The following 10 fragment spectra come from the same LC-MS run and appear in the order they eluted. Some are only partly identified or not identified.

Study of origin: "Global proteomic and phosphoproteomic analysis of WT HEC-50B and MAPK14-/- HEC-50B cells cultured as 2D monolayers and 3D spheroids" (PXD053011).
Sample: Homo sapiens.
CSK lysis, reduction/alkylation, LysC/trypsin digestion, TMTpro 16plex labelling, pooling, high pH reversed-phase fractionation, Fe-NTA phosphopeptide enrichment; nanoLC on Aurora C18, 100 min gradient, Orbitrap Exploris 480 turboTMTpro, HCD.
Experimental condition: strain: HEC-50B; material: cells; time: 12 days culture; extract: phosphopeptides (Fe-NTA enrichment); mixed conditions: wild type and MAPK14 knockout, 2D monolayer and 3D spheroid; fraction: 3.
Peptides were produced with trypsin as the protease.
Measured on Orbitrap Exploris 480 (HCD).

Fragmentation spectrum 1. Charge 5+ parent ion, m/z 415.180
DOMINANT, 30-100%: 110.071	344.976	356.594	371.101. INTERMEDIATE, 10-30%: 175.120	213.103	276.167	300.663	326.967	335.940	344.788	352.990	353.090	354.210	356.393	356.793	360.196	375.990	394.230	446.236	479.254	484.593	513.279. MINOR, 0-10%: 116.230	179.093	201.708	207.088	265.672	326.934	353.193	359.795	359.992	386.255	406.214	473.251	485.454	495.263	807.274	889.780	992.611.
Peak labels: nothing assigned
Proposed sequence: unknown

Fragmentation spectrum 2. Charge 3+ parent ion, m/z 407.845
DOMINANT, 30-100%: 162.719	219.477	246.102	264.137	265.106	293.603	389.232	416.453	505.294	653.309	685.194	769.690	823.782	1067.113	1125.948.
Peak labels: nothing assigned
Proposed sequence: unassigned

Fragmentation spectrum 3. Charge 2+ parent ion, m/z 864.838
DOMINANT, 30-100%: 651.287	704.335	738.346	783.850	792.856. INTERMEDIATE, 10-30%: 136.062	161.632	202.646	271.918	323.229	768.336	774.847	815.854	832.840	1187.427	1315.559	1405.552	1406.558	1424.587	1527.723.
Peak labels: nothing assigned
Proposed sequence: unknown

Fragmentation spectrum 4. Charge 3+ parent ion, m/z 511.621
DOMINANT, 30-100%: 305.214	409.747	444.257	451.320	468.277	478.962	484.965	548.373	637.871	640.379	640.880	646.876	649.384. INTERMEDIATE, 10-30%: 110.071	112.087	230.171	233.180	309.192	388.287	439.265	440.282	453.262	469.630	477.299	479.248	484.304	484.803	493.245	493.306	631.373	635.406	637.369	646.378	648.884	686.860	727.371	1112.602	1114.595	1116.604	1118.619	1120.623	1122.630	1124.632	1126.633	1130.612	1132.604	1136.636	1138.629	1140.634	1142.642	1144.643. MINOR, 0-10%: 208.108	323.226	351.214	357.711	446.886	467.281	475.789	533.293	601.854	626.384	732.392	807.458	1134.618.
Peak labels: y1 +K[TMTpro] at 451.320; y2 +P at 548.373; y3 +S at 635.406; y7^2 at 533.293; b1 +[TMTpro]-Y at 468.277; a1 at 440.282; tag ion at 305.214
Proposed sequence: [TMTpro]-YDVTDSPK[TMTpro]
Posterior probability: 50%

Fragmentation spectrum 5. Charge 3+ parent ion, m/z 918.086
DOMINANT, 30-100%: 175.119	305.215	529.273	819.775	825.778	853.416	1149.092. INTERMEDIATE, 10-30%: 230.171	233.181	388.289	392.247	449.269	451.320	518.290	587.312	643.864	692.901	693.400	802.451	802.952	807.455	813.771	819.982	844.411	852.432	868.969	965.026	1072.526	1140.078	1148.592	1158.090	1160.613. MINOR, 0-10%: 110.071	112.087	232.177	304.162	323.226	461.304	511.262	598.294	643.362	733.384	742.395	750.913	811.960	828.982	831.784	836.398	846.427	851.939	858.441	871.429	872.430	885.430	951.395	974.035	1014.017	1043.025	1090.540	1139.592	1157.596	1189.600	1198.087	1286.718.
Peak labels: nothing assigned
Proposed sequence: none found

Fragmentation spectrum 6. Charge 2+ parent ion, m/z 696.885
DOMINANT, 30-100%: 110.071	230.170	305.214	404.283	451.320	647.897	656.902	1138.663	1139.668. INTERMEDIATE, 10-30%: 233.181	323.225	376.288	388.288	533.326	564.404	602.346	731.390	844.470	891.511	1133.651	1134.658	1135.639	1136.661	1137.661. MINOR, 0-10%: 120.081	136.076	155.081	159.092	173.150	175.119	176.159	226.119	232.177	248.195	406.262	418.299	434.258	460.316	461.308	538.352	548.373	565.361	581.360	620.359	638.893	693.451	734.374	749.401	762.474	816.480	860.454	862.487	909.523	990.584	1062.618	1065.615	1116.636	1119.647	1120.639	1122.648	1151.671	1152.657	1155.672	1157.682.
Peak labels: nothing assigned
Proposed sequence: unidentified

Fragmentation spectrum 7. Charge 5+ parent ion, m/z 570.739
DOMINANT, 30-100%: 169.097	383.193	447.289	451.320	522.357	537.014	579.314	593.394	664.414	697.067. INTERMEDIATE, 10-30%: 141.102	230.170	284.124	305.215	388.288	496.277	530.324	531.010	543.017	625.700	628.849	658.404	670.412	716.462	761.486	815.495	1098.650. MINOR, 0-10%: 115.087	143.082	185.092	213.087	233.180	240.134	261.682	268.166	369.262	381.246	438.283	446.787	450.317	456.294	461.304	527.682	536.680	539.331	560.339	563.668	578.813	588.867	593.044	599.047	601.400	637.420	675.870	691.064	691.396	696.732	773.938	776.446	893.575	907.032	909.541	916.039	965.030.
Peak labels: y1 +K[TMTpro] at 451.320; y2 +A at 522.357; y2^2 at 261.682; y3 +A at 593.394; y5 +PA at 761.486; y5^2 at 381.246; b1^2 +[TMTpro]-K[TMTpro] at 369.262; b3^2 +SS[Phospho] at 496.277; b9^3 at 625.700; b11^3 +VD at 697.067; b3-98 at 893.575; b3-98^2 at 447.289; b5-98^2 at 539.331; b5-18^2 at 579.314; b6-98^2 at 588.867; b6-18^2 at 628.849; int. AA-28 at 115.087; int. PA-28 at 141.102; int. AA at 143.082; int. PA at 169.097; int. PS at 185.092; int. DP at 213.087; int. PAA at 240.134; int. PAV at 268.166; int. DPA at 284.124; int. PAVD at 383.193; int. K[TMTpro]PA at 601.400; int. PSVK[TMTpro] at 716.462; tag ion at 305.215
Proposed sequence: [TMTpro]-K[TMTpro]SS[Phospho]PSVK[TMTpro]PAVDPAAAK[TMTpro]
Posterior probability: 90%
Alternatives: [TMTpro]-K[TMTpro]S[Phospho]SPSVK[TMTpro]PAVDPAAAK[TMTpro] - 5%
The peaks do not settle the modification site.
Source protein: Anamorsin (CIAPIN1, Q6FI81)
Species: Homo sapiens

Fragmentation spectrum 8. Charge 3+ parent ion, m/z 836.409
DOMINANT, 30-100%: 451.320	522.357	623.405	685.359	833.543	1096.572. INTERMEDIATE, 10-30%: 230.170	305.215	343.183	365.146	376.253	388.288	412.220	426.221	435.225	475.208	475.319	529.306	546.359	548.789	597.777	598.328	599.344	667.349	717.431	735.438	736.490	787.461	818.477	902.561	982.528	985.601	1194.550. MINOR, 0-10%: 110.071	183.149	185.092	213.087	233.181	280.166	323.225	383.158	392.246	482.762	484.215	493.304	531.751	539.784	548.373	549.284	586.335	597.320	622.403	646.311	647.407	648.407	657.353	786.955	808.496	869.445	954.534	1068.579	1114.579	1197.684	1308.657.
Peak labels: y1 +K[TMTpro] at 451.320; y2 +A at 522.357; y3 +T at 623.405; y4 +I at 736.490; y5 +P at 833.543; b1 +[TMTpro]-S at 392.246; b2 +H at 529.306; b6^2 at 484.215; b8 +LN at 1194.550; b8^2 at 597.777; y6-98 at 902.561; b3-18 at 598.328; b4-98 at 685.359; b4-98^2 at 343.183; b6-98 at 869.445; b6-98^2 at 435.225; b6-18^2 at 475.208; b7-98 at 982.528; b7-18^2 at 531.751; b8-98 at 1096.572; b8-98^2 at 548.789; b9-98^2 at 597.320; b10-98 at 1308.657; int. PS at 185.092; int. PD at 213.087; int. PSLN at 412.220; imm(H) at 110.071; tag ion at 305.215
Proposed sequence: [TMTpro]-SHSS[Phospho]PSLNPDTS[Phospho]PITAK[TMTpro]
Posterior probability: 50%
Alternatives: [TMTpro]-SHS[Phospho]SPSLNPDTS[Phospho]PITAK[TMTpro] - 45%
The peaks do not settle the modification site.
Source protein: PH and SEC7 domain-containing protein 3 (PSD3, Q9NYI0)
Species: Homo sapiens

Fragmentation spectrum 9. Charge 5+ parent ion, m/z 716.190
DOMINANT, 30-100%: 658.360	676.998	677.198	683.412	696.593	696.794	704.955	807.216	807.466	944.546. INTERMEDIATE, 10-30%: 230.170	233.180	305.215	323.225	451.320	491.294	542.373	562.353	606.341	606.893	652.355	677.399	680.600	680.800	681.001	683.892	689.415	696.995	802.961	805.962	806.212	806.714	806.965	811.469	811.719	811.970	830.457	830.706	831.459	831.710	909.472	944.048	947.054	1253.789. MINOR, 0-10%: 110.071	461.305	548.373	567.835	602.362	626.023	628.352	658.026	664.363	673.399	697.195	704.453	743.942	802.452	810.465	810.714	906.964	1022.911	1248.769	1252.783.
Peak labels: nothing assigned
Proposed sequence: unidentified

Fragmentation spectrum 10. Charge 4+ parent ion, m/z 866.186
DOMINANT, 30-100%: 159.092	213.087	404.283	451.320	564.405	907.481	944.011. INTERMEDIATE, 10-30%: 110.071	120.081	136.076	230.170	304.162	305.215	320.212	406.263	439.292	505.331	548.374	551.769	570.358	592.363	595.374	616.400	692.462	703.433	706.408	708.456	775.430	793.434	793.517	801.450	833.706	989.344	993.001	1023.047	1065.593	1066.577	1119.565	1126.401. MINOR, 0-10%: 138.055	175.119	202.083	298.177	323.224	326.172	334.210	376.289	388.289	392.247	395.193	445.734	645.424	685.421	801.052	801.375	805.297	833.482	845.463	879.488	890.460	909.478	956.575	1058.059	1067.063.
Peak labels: y1 +K[TMTpro] at 451.320; y3 +GS at 595.374; y4 +I at 708.456; y15^2 at 993.001; b1 +[TMTpro]-S at 392.247; b2 +L at 505.331; b3 +S at 592.363; b4 +N at 706.408; b5 +S at 793.434; b6 +N at 907.481; b8 +PD at 1119.565; y12-18^2 at 801.450; y15-98^2 at 944.011; y17-98^2 at 1023.047; b5-18 at 775.430; b6-17 at 890.460; a6 at 879.488; int. PDI at 326.172; tag ion at 305.215
Proposed sequence: [TMTpro]-SLSNSNPDISGTPTS[Phospho]PDDEVRSIIGSK[TMTpro]
Posterior probability: 65%
Alternatives: [TMTpro]-SLSNSNPDISGTPTSPDDEVRS[Phospho]IIGSK[TMTpro] - 25%; [TMTpro]-SLSNSNPDISGTPT[Phospho]SPDDEVRSIIGSK[TMTpro] - 10%
The peaks do not settle the modification site.
Source protein: Dedicator of cytokinesis protein 7 (DOCK7, Q96N67)
Species: Homo sapiens